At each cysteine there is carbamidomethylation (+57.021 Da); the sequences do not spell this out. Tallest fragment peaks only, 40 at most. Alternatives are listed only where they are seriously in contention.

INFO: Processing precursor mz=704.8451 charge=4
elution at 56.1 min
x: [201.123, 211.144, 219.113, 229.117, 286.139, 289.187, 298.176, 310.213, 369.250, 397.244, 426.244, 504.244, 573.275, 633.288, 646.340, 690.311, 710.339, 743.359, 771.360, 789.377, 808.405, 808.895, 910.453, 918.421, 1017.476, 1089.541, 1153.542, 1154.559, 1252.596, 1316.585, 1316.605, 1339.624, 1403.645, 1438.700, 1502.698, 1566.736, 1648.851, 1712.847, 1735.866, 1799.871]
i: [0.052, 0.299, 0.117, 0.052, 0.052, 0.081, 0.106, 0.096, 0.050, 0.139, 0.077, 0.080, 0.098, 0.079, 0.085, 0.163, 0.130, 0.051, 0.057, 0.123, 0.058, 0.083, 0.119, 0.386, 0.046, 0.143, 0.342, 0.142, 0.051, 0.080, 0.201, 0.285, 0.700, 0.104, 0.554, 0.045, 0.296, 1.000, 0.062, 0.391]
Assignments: [(1712.847, "y16"), (1403.645, "y13"), (1502.698, "y14"), (1799.871, "y17"), (918.421, "b9"), (1153.542, "y11"), (211.144, "int(PL)"), (1648.851, "y16-CH4SO"), (1316.605, "y12"), (690.311, "b7"), (1089.541, "y11-CH4SO"), (397.244, "int(VSPL)"), (710.339, "y6"), (789.377, "b8"), (910.453, "y8"), (219.113, "b2"), (298.176, "int(SPL)"), (1438.700, "y14-CH4SO"), (573.275, "y5"), (310.213, "int(PLV)"), (646.340, "y6-CH4SO"), (289.187, "y3"), (504.244, "b5"), (633.288, "b6"), (426.244, "y4"), (1735.866, "y17-CH4SO"), (808.405, "y15^2+"), (771.360, "b8-H2O"), (229.117, "int(VE)"), (286.139, "int(EGV)"), (201.123, "y2-NH3")]
Candidates: {"FAEGVEGVEVSPLVSYGGESLHM(ox)HAAK": "99%"}
Molecular formula: C124H190N32O41S | Theoretical neutral mass: 2815.3487 Da | Error: +0.9 ppm | Matched intensity: 88% | Bond coverage: 18 of 26 | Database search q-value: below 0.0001 | Protein: UDP-N-acetylglucosamine diphosphorylase (SMACR_12608, A0A8S9A7S6) | Species: Sordaria macrospora | Stretches of unproven order: F1-A2, E3-V5, G17-E19, S20-L21, A25-K27

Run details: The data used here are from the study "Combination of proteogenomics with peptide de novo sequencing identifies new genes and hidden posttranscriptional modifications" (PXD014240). Sample from Sordaria macrospora. Experimental condition: strain: R19027 (wild type); genotype: wild type; genome: PRJNA391581; material: mycelium; time: 7 days; medium: BMM liquid medium; method: trypsin digestion, pH 8. The proteins were cleaved with trypsin.